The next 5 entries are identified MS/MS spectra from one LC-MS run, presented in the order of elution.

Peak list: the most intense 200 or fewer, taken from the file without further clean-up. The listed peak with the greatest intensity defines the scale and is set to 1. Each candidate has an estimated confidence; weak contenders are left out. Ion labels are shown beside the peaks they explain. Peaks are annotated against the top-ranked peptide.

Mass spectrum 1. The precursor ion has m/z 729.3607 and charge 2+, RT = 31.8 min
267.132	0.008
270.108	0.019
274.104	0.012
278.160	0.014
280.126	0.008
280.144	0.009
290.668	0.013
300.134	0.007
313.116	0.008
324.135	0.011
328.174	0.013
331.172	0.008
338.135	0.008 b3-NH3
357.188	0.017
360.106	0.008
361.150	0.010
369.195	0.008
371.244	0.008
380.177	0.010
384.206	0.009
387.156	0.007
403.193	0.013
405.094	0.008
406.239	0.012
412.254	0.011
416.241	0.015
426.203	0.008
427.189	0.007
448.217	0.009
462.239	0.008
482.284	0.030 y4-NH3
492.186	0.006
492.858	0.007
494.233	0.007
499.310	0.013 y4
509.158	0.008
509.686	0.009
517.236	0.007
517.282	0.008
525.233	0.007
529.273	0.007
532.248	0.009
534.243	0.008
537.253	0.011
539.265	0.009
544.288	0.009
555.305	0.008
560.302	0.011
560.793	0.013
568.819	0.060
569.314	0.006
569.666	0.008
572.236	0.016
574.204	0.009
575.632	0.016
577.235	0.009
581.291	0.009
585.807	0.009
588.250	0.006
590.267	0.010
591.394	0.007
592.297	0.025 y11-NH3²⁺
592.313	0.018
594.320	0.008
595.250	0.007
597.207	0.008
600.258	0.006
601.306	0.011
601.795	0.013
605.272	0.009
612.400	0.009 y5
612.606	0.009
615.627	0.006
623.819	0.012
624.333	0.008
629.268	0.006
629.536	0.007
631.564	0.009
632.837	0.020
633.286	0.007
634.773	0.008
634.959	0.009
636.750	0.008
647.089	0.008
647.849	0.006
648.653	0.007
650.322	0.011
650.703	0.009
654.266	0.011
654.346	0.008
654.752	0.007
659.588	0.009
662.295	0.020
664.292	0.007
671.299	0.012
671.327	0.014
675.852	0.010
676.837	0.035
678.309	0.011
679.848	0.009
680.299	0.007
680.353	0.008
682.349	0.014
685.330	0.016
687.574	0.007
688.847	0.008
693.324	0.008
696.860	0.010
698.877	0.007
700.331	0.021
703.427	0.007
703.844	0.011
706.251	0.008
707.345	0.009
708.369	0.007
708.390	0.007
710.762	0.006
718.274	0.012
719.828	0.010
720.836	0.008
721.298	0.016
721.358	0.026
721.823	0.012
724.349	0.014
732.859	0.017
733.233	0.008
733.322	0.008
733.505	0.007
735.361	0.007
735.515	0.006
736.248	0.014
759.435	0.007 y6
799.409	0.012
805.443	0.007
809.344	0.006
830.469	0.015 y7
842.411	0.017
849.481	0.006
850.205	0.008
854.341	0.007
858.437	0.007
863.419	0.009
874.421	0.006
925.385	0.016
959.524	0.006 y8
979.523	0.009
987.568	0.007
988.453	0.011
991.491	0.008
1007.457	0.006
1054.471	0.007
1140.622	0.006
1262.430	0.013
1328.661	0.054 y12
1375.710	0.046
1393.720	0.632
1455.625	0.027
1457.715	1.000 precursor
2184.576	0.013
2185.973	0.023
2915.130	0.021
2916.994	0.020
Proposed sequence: EQPSGEAM[Oxidation]IARPR
Probability correct: 90%
Looks chimeric with: GAYNQAQMM[Oxidation]ESGR, charge 2, m/z 729.81; its peaks: y4 448.217, y5 595.250, b6 605.272, b7 733.322, y8 925.385

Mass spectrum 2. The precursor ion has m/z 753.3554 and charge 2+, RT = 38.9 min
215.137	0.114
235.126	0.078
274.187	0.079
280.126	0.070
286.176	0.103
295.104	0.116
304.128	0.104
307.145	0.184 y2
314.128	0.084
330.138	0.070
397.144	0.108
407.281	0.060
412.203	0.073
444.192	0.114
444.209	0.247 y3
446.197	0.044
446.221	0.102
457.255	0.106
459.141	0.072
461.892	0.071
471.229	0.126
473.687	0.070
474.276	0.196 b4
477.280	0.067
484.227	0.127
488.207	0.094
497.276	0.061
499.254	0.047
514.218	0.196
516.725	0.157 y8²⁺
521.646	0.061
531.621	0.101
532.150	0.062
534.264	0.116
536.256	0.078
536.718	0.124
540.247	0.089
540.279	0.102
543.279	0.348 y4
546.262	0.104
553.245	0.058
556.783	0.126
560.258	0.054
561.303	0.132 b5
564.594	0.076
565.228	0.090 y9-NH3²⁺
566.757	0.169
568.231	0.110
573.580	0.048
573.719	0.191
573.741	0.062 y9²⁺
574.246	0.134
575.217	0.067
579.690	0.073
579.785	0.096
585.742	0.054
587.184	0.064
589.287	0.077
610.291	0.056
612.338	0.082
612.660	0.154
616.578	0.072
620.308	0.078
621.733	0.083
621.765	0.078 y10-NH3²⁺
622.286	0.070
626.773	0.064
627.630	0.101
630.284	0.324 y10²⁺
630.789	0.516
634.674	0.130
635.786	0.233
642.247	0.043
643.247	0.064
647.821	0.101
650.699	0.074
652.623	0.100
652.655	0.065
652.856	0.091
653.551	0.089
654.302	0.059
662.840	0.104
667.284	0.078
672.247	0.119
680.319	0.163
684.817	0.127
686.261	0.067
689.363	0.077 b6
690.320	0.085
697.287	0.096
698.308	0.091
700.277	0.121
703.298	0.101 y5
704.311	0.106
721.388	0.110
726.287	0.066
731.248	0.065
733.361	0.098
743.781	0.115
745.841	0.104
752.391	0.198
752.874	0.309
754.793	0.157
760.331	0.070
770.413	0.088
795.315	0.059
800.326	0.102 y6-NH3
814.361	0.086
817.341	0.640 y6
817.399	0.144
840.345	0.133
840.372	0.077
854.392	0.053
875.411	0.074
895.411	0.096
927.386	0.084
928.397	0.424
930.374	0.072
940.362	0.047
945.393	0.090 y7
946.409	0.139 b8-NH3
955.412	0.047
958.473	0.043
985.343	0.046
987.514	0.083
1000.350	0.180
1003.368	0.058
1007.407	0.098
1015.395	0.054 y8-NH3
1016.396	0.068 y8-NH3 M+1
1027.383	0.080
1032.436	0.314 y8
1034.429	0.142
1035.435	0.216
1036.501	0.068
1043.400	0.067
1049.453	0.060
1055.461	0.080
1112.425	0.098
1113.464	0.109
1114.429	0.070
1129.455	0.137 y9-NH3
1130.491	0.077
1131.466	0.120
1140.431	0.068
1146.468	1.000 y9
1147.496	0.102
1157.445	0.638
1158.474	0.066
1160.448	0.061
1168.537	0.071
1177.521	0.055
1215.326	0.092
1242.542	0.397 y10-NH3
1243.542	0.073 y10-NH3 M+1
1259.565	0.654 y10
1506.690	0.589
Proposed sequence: FVINSQNC[Carbamidomethyl]VHC[Carbamidomethyl]K
Probability correct: 99%

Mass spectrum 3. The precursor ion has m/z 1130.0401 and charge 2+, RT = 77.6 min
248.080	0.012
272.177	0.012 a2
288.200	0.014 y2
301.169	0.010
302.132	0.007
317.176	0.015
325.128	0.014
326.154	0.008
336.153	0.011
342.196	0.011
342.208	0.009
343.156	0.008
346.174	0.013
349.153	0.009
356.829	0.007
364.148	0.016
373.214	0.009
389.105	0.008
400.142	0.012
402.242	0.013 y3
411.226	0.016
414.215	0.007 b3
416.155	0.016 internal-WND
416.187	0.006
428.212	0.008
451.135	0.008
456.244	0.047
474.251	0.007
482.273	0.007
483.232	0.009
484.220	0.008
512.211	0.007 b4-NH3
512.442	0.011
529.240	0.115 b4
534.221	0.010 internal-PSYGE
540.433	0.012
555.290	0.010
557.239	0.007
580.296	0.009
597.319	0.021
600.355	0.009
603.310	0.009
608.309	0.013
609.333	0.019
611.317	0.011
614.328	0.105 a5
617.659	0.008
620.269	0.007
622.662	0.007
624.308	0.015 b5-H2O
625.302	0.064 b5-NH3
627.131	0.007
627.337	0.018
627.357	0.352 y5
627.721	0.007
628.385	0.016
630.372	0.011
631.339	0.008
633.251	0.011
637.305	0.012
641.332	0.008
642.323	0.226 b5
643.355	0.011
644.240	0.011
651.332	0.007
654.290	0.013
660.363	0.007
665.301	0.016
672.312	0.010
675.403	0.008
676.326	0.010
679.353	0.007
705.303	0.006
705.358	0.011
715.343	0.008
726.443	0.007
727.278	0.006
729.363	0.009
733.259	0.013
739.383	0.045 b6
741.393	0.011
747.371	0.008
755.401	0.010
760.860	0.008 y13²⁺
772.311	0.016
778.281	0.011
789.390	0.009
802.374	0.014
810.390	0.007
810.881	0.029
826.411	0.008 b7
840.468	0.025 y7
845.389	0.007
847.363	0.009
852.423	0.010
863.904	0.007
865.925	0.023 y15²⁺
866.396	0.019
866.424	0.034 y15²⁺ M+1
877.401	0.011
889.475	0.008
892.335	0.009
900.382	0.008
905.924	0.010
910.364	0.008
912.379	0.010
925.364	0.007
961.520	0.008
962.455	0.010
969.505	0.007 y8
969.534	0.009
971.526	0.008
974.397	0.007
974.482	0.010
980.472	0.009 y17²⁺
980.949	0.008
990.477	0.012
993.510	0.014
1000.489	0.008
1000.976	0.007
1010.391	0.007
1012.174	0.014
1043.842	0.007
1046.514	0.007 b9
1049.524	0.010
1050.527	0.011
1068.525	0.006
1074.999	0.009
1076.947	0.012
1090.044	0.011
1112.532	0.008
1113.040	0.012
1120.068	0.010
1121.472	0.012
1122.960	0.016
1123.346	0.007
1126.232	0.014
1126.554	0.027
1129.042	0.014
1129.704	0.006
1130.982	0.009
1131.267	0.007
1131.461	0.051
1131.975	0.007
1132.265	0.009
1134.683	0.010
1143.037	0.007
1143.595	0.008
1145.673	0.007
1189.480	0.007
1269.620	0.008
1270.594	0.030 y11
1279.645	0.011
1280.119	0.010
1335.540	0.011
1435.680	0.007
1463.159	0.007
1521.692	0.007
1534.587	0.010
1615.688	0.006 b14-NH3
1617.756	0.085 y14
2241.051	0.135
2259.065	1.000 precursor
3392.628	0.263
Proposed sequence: LWNDLPSYGEDENVPQNIR
Probability correct: 90%

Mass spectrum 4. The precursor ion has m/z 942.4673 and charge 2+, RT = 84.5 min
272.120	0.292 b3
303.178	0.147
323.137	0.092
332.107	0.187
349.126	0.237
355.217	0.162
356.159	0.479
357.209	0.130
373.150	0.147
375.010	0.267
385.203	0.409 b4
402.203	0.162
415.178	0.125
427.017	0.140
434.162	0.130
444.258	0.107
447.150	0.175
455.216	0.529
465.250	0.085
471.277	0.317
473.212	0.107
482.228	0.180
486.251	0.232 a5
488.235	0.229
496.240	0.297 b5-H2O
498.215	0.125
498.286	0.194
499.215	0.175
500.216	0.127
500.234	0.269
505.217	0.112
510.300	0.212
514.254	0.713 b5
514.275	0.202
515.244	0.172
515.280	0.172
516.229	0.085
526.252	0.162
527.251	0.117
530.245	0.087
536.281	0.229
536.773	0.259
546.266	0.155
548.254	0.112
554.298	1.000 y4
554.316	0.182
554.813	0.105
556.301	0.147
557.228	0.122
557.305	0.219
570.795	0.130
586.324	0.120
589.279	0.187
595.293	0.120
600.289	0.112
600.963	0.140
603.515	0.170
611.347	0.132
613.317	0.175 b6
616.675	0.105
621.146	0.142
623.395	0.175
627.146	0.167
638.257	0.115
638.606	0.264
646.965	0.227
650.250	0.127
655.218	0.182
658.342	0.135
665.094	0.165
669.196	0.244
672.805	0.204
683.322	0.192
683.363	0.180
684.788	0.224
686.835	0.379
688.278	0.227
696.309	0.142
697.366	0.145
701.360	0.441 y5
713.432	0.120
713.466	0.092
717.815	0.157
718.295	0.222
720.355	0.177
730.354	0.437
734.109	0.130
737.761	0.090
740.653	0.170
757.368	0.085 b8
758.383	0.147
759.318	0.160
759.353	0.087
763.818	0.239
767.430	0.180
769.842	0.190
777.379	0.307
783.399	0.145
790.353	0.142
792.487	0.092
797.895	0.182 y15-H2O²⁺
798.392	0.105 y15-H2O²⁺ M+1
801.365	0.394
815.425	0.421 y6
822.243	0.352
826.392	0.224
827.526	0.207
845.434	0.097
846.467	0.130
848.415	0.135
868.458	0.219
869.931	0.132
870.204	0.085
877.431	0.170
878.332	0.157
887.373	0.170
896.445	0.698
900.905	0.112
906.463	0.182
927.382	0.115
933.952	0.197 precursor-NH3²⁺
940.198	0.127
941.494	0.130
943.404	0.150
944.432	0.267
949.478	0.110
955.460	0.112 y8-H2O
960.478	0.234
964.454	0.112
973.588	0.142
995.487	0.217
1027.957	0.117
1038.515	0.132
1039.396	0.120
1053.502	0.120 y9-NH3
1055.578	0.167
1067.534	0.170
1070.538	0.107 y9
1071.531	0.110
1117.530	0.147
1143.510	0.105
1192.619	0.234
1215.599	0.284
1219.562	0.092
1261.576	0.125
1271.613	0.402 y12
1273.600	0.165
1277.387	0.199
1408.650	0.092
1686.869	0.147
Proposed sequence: GDVLEVGSGPGTNFPFYK
Probability correct: 90%

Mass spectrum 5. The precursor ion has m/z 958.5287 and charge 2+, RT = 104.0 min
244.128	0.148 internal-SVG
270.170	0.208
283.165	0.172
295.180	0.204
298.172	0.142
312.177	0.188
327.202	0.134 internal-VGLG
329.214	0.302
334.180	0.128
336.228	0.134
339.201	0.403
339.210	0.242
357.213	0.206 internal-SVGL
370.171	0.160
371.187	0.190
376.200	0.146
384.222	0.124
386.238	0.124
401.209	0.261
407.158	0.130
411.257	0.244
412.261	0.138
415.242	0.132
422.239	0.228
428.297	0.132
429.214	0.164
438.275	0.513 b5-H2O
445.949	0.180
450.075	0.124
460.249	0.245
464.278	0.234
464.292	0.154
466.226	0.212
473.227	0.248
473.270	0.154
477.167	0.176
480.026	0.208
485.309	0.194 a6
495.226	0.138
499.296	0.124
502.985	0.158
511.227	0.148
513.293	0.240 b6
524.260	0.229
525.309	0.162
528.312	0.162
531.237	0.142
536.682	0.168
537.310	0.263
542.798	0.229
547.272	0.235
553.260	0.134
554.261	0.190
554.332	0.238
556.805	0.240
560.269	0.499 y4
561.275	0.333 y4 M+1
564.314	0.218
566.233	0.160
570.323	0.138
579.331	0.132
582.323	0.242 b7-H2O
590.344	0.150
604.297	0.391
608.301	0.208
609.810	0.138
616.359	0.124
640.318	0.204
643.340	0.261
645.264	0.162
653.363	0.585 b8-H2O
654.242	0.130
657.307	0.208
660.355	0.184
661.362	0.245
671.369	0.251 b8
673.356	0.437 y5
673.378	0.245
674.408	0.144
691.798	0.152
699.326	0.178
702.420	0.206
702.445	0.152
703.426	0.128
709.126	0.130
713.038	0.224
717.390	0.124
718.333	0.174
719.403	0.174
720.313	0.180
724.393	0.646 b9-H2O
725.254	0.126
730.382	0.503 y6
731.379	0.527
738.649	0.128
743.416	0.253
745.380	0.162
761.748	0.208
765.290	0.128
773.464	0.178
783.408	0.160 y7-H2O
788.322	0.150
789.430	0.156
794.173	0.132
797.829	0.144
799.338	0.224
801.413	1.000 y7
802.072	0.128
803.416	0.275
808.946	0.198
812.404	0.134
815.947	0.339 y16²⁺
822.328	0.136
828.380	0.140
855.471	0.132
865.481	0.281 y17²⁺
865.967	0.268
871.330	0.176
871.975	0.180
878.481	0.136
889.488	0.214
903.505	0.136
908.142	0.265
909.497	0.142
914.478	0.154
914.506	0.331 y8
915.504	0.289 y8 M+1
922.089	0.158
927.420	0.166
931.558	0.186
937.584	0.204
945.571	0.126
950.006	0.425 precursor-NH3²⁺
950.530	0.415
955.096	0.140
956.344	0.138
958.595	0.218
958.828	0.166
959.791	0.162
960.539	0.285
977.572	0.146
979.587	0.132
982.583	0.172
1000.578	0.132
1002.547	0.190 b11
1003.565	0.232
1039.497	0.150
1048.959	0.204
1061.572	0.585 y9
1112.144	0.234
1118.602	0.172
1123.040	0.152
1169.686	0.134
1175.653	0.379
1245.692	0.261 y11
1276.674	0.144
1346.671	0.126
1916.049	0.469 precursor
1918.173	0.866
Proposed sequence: VSVGLGSAALFLAGLSYYK
Probability correct: 99%

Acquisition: The sample under study is from Schizosaccharomyces pombe 927. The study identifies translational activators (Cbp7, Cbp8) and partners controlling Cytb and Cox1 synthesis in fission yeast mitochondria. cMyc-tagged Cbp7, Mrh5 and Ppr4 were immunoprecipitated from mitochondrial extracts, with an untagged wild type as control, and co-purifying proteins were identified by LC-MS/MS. Recorded for this sample: material: mitochondria; extract: anti-cMyc immunoprecipitate. The peptides come from proteins digested with trypsin. Instrument: timsTOF Pro.